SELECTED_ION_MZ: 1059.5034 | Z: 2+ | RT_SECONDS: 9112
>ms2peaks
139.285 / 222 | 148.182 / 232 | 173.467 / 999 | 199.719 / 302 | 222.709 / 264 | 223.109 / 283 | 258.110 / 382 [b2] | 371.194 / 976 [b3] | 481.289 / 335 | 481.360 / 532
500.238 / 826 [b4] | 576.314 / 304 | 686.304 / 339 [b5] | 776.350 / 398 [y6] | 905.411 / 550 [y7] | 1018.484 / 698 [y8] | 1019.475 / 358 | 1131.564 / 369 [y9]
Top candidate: (+27.99)-TQLEWTEAILEDEQTQR
Probability correct: 85%
Modifications: formylation on the N-terminus; Elemental formula: C90H140N24O35; Intensity explained: 54%; Bonds covered: 8 of 16; Protein match: Ribosome-binding protein 1 (RRBP1, Q9P2E9); Residues: 1292-1308; Order not shown by the fragments: T1-Q2, T6-A8, D12-R17

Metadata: Organism: Homo sapiens. Recorded for this sample: material: immortalized podocytes, streptavidin pulldown; treatment: BioID bait Cdc42; genotype: wild type. Enzyme: trypsin. Spectra were acquired on Orbitrap Fusion.